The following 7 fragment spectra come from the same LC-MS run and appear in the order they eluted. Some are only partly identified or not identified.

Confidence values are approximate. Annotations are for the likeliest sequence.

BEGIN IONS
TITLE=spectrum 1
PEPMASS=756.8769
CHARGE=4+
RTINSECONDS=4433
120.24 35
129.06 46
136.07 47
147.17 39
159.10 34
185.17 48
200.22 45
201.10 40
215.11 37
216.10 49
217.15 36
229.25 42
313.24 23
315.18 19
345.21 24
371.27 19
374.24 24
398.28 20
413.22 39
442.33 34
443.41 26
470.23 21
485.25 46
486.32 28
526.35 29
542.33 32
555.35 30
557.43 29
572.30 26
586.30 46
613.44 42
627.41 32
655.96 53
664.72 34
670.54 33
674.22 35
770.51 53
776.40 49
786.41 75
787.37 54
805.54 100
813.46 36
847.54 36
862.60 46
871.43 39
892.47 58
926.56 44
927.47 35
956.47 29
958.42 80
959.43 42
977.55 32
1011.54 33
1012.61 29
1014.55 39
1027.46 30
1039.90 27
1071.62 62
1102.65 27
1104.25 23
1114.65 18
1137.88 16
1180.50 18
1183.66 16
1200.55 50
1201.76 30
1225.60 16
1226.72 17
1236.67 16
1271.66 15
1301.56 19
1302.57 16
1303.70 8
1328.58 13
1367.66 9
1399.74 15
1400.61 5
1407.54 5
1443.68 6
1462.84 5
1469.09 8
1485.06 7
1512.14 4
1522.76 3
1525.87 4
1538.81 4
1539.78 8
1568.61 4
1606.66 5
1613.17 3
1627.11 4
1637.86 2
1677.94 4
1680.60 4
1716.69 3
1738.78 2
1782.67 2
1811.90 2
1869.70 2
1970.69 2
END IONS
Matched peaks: y1 147.17, y3²⁺ 159.10, y4 374.24, y6 572.30, y12 1226.72, y13²⁺ 670.54, y15 1539.78, y15²⁺ 770.51, y17²⁺ 862.60, b2²⁺ 136.07, b3²⁺ 200.22, b4 470.23, b5 557.43, b8 786.41, b10 1014.55, b13 1301.56, y15-NH3 1522.76, y25-H2O²⁺ 1225.60, b16-H2O 1538.81, a3 371.27, a1 or y1-H2O 129.06, b13 isotope 1302.57
Matches:
#1 RLEASDGGLDSAELAAELGMEHQ[Deamidated]AVVGAVK, probability 0.70

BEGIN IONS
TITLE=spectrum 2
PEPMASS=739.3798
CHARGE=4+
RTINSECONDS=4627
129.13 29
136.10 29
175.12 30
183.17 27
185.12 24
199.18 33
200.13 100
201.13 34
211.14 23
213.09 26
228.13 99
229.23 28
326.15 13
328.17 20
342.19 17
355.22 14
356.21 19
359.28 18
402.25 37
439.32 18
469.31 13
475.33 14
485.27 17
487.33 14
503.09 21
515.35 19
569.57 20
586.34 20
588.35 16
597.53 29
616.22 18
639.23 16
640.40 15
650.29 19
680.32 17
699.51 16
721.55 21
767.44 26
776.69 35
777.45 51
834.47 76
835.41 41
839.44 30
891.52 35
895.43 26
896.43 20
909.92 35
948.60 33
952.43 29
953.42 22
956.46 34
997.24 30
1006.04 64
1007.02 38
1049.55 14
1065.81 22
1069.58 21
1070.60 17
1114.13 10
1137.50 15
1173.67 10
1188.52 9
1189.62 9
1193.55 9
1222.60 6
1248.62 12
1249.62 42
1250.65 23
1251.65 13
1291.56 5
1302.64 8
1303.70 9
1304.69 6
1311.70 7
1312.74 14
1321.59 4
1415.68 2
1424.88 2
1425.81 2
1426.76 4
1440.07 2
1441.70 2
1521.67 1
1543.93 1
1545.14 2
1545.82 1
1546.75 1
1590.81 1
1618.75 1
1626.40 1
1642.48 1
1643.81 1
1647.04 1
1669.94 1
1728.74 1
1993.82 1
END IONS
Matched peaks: y4 402.25, y5 503.09, y9 956.46, y10 1069.58, y12 1311.70, y13 1424.88, y16²⁺ 891.52, y18²⁺ 997.24, y22²⁺ 1193.55, y23³⁺ 834.47, y25³⁺ 909.92, b2 228.13, b3 342.19, b7²⁺ 356.21, b11 1173.67, b12 1302.64, b13 1415.68, b15 1643.81, y1-H2O 129.13, y5-H2O 485.27, b2-NH3 211.14, b13-H2O²⁺ 699.51, a2 200.13, y10 isotope 1070.60, y13 isotope 1425.81
Matches:
#1 NLNLNAALHPDEIN[Deamidated]IEILNDSHTPGTK, probability 0.80
#2 NLNLNAALHPDEINIEILNDSHTPGTK selected as M+1, probability 0.05

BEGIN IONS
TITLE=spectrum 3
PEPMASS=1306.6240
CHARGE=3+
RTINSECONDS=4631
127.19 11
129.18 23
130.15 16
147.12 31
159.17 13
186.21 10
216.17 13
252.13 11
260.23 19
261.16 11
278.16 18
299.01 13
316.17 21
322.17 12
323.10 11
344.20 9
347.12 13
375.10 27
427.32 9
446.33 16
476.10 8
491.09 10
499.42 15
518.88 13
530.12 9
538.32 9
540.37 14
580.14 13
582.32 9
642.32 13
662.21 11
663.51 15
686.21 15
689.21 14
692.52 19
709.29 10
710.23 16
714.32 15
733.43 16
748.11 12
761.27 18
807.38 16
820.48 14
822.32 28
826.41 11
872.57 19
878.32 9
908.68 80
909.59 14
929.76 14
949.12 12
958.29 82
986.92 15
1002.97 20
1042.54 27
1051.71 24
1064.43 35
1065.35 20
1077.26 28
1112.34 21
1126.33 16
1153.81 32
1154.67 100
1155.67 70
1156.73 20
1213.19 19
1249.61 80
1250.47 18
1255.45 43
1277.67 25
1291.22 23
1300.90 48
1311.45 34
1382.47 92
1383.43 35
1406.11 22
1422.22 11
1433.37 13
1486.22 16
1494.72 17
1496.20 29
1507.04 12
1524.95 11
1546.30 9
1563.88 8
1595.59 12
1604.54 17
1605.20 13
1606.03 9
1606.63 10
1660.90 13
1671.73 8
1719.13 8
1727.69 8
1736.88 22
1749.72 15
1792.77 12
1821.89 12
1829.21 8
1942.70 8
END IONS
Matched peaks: y1 147.12, y2 260.23, y3 446.33, y7 872.57, y10 1154.67, y13²⁺ 748.11, y16²⁺ 908.68, y17²⁺ 958.29, y19²⁺ 1064.43, y29²⁺ 1604.54, b6 710.23, b7 807.38, b19²⁺ 1051.71, b25²⁺ 1382.47, b31²⁺ 1671.73, b33²⁺ 1829.21, y1-H2O 129.18, b3-H2O 252.13, y13 or b27²⁺ 1494.72, imm(W) 159.17, y10 isotope 1155.67
Matches:
#1 ATPYNYPVPVRDDGNMPDVPSHPQDPQGPSLEWLK selected as M+1, probability 0.25
#2 ATPYNYPVPVRDDGN[Deamidated]MPDVPSHPQDPQGPSLEWLK, probability 0.10

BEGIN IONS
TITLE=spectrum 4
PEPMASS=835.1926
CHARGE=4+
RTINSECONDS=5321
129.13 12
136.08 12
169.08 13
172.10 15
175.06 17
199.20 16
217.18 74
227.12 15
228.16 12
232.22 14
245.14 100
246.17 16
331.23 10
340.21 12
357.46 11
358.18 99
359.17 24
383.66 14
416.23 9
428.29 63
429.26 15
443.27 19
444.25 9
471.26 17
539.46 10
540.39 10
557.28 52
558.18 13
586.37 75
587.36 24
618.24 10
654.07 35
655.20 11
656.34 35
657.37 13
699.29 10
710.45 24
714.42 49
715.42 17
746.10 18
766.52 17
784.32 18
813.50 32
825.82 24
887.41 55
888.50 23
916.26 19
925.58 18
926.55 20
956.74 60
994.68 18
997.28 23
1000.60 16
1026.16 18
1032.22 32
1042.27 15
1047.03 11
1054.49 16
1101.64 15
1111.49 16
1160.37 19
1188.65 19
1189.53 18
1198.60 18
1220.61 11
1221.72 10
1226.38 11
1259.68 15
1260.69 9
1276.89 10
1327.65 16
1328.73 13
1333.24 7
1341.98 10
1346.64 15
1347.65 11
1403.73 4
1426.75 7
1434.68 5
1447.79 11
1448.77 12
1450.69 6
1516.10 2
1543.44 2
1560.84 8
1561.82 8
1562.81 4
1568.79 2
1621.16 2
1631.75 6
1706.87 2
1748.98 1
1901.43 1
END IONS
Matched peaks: y1 175.06, y2 232.22, y3 331.23, y4 428.29, y5 557.28, y6 656.34, y7 784.32, y8 887.41, y9 1000.60, y10 1101.64, y11 1188.65, y12 1259.68, y13 1346.64, y14 1447.79, y15 1560.84, y16 1631.75, y27²⁺ 1341.98, b2 245.14, b3 358.18, b4 471.26, b16 1568.79, b23³⁺ 746.10, y18-H2O²⁺ 926.55, b2-H2O 227.12, b3-H2O 340.21, b15-NH3 1450.69, a2 217.18, a4 443.27, a5 540.39, b3 isotope 359.17, y4 isotope 429.26, y5 isotope 558.18, y6 isotope 657.37, y8 isotope 888.50, y11 isotope 1189.53, y12 isotope 1260.69, y13 isotope 1347.65, y15 isotope 1561.82
Matches:
#1 MLLLPSAADGRGTAITHALTSASTLCQVEPVGR selected as M+1, probability 0.90

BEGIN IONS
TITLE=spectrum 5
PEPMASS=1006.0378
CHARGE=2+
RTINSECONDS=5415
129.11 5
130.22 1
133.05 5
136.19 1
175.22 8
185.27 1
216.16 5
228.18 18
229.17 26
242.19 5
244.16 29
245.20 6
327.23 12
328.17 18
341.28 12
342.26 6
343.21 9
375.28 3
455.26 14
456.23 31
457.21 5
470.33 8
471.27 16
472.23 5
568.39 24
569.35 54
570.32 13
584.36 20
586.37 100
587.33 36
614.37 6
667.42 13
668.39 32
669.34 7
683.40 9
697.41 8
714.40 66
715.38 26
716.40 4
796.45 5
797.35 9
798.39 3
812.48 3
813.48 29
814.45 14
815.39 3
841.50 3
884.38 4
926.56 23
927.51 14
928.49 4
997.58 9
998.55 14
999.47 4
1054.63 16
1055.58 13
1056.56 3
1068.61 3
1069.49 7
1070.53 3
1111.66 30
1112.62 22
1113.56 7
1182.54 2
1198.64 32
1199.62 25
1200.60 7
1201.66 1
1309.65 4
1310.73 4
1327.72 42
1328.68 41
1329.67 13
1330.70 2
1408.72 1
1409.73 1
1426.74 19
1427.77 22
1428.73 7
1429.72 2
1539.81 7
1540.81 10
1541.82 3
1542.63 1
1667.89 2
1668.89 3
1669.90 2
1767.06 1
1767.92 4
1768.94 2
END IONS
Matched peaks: y2 244.16, y3 341.28, y4 470.33, y5 584.36, y6 667.42, y15 1667.89, b10 1069.49, b13 1427.77, b13²⁺ 714.40, b16 1767.92, y1-H2O 129.11, y7-H2O 796.45, y7-NH3 797.35, b3-NH3 327.23, b12-NH3 1327.72, y7-NH3 isotope 798.39, b10 isotope 1070.53, b12-NH3 isotope 1328.68, b13 isotope 1428.73, b16 isotope 1768.94
Matches:
#1 FPVSILQNGIKM[Oxidation]T[Dehydrated]NEPPK, probability 0.90

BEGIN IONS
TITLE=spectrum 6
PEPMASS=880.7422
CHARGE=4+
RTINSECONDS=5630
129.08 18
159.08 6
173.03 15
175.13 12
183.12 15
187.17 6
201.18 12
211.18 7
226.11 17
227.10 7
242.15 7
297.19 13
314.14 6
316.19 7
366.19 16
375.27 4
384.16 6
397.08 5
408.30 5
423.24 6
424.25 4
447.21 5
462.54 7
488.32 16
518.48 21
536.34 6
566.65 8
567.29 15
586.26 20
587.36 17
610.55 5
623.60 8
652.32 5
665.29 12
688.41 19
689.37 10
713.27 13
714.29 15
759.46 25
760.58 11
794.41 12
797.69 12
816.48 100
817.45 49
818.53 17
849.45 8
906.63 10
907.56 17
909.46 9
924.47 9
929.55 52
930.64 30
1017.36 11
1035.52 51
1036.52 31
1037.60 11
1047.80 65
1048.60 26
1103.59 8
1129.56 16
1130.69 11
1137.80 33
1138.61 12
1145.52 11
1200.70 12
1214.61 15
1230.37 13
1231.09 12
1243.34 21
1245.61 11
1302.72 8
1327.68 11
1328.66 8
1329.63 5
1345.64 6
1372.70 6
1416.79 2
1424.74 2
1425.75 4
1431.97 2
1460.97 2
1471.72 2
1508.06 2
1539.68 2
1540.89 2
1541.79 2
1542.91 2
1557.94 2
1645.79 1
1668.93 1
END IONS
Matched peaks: y1 175.13, y4 488.32, y5 587.36, y6 688.41, y7 759.46, y8 816.48, y9 929.55, y11 1129.56, y12 1200.70, y14 1425.75, y21²⁺ 1137.80, y25³⁺ 909.46, b4 423.24, b5 536.34, b6 665.29, b7 794.41, b8 907.56, b9 1035.52, b9²⁺ 518.48, b10²⁺ 567.29, b11 1245.61, b18²⁺ 1047.80, b22-H2O²⁺ 1230.37, a2 187.17, imm(W) 159.08, y6 isotope 689.37, y7 isotope 760.58, y8 isotope 817.45, y9 isotope 930.64, b9 isotope 1036.52, y11 isotope 1130.69
Matches:
#1 TLAHLEELQPLPQRPSPWPQASLLGATVTVLR selected as M+1, probability 0.45
#2 TLAHLEELQPLPQ[Deamidated]RPSPWPQASLLGATVTVLR, probability 0.30
#3 TLAHLEELQPLPQR[Deamidated]PSPWPQASLLGATVTVLR, probability 0.10

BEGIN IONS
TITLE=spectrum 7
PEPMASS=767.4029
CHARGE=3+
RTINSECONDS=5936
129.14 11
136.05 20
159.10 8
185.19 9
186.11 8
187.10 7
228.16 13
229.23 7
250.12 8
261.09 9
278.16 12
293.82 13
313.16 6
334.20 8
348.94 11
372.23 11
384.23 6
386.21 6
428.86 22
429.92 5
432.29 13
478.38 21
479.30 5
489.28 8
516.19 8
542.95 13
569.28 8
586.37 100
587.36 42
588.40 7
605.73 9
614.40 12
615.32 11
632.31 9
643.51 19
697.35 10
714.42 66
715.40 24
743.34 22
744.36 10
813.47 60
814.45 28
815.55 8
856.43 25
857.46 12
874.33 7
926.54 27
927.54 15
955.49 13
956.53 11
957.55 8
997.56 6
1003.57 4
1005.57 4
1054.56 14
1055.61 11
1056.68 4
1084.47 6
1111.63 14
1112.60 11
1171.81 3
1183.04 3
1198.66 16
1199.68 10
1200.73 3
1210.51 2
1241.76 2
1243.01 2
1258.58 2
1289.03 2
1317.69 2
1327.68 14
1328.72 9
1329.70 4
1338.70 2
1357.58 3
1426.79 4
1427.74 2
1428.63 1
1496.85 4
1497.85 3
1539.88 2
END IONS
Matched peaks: y5 489.28, y12 1171.81, y12²⁺ 586.37, y21³⁺ 643.51, b4 372.23, b11 926.54, b14²⁺ 614.40, b16²⁺ 714.42, b17²⁺ 743.34, b19²⁺ 856.43, y4-H2O 384.23, y11-H2O 1054.56, y21-H2O²⁺ 955.49, a7 569.28, y1-H2O or b3²⁺ 129.14, b14-NH3²⁺ or b14-H2O²⁺ 605.73, b11 isotope 927.54, y11-H2O isotope 1055.61
Matches:
#1 GKADAGPSGQGDSVSIGKVVSTPGK selected as M+1, probability 0.95

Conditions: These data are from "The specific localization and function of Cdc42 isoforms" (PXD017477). The sample was taken from Homo sapiens. Cleaved with trypsin. Fragmentation: HCD; instrument: Orbitrap Fusion. Fragments were measured at unit resolution, so match them within 0.5 m/z.